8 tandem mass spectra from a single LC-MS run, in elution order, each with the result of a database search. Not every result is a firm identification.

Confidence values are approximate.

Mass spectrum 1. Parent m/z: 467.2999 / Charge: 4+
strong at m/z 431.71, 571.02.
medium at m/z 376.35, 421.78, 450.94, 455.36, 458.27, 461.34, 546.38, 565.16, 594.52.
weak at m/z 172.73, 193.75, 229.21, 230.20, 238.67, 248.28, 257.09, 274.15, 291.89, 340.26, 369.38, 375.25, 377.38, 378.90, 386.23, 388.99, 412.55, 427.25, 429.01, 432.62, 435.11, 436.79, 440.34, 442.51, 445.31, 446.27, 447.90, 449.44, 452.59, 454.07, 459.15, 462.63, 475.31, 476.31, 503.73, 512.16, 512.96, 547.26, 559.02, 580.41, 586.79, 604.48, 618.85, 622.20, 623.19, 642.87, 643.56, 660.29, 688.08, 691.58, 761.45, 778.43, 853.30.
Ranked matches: {"[+229.1629]-RVPPPK[+229.1629]EEVK[+229.1629]": "probable, 90%"}
Chemical formula: C77[13C]12H151N18[15N]3O21; Theoretical neutral mass: 1865.1707 Da
Peak assignments: 376.35 = y1, 475.31 = y2, 604.48 = y3, 594.52 = y6++, 691.58 = y8++, 461.34 = y8+++, 386.23 = b1, 421.78 = b7+++, 458.27 = y2-NH3, 377.38 = y1 iso1, 459.15 = y2-NH3 iso1

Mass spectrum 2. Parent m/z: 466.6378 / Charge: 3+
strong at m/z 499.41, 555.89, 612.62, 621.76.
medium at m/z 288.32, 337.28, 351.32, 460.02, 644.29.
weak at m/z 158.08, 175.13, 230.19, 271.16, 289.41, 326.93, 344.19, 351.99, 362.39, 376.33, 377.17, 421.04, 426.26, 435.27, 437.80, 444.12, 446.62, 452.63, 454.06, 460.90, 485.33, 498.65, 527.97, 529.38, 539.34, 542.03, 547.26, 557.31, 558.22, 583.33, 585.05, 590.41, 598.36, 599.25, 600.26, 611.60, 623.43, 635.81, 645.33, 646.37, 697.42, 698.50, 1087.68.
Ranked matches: {"[+229.1629]-NK[+229.1629]PAQILR": "confident, 98%"}
Chemical formula: C57[13C]8H114N16[15N]2O15; Theoretical neutral mass: 1396.8920 Da
Peak assignments: 175.13 = y1, 288.32 = y2, 529.38 = y4, 697.42 = y6, 527.97 = y7++, 344.19 = b1, 351.32 = b2++, 435.27 = b4++, 499.41 = b5++, 555.89 = b6++, 612.62 = b7++, 271.16 = y2-NH3, 426.26 = b4-H2O++, 698.50 = y6 iso1

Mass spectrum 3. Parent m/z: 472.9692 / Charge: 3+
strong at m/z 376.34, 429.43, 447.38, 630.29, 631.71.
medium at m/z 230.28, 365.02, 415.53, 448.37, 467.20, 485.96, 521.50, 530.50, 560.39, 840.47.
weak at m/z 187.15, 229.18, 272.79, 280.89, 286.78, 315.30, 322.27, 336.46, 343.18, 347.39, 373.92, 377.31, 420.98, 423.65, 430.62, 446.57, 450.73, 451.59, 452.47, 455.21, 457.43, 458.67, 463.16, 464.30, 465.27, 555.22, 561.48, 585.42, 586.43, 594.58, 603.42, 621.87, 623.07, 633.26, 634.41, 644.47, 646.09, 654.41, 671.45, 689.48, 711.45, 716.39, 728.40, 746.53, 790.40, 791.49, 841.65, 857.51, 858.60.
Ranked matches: {"[+229.1629]-REASLALAK[+229.1629]": "likely, 70%", "something unlisted": "unlikely, 30%"}
Peak assignments: 376.34 = y1, 447.38 = y2, 560.39 = y3, 631.71 = y4, 857.51 = b6, 429.43 = b6++, 485.96 = b7++, 521.50 = b8++, 467.20 = precursor-H2O+++, 377.31 = y1 iso1, 448.37 = y2 iso1, 561.48 = y3 iso1, 858.60 = b6 iso1

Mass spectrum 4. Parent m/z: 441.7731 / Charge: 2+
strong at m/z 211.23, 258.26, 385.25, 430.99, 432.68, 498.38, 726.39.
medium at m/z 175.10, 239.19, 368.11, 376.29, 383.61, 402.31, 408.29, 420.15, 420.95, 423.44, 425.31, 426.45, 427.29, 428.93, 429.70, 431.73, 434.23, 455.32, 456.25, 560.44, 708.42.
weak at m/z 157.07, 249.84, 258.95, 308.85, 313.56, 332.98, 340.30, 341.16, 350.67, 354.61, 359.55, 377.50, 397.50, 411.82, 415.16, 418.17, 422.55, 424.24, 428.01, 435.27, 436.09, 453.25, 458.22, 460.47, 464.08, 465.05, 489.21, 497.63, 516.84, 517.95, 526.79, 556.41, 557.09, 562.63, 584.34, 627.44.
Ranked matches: unassigned

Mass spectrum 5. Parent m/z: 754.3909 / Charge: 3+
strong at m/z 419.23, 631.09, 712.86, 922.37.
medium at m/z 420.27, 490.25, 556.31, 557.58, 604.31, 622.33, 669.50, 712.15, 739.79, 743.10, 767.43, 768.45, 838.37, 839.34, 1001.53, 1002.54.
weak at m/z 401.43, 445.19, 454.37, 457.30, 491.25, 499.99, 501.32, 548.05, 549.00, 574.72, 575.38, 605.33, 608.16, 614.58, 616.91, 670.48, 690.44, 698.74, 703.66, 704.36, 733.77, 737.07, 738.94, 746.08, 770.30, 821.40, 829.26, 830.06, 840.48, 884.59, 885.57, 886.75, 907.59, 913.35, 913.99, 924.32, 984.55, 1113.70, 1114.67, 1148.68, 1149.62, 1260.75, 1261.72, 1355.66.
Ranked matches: not identified

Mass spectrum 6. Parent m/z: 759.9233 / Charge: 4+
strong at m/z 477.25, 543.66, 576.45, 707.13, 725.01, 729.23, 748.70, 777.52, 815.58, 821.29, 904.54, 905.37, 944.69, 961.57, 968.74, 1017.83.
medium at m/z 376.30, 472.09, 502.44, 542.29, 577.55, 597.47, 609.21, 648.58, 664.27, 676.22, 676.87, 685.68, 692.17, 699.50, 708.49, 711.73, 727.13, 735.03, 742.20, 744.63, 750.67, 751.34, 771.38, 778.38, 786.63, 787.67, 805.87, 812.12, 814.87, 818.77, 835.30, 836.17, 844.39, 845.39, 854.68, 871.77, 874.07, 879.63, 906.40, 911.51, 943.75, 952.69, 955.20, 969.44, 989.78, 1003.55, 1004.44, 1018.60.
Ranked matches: not identified

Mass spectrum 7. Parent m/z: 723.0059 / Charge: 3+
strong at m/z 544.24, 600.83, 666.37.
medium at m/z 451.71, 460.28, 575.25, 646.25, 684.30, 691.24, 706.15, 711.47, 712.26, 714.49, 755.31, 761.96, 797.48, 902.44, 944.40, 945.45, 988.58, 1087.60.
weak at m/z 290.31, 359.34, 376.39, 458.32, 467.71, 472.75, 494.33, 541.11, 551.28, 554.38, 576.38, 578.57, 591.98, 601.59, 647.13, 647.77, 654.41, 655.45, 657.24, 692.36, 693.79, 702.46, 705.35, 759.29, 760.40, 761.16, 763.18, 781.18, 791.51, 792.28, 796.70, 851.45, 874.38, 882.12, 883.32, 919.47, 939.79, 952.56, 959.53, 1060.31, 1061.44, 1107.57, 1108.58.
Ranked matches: {"[+229.1629]-FMDSAYYWDLADGLDR": "probable, 90%"}
Chemical formula: C96[13C]4H140N21[15N]O30S; Theoretical neutral mass: 2165.9931 Da
Peak assignments: 290.31 = y2, 460.28 = y4, 575.25 = y5, 646.25 = y6, 759.29 = y7, 874.38 = y8, 693.79 = y11++, 944.40 = b6, 1107.57 = b7, 554.38 = b7++, 647.77 = b8++, 796.70 = b11++, 647.13 = y6 iso1, 760.40 = y7 iso1

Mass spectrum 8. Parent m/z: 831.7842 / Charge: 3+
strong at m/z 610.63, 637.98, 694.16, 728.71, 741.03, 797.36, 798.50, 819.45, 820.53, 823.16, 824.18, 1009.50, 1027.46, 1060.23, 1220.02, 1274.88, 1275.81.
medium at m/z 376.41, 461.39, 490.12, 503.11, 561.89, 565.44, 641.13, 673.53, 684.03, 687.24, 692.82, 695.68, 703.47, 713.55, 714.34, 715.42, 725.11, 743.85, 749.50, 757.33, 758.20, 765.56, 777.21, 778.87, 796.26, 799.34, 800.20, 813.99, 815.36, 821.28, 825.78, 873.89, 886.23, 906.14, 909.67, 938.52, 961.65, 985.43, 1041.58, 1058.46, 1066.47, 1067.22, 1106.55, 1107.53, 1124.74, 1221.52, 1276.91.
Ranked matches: no confident match

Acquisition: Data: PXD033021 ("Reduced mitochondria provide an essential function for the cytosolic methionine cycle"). Material from Paratrimastix pyriformis was analysed. The sample: material: cells; tmt channels: differential centrifugation subcellular fractions (LOPIT). Enzyme used for proteolysis: trypsin. Acquisition details: instrument Orbitrap Fusion, fragmentation CID. Low-resolution MS/MS; allow 0.5 m/z on fragment masses.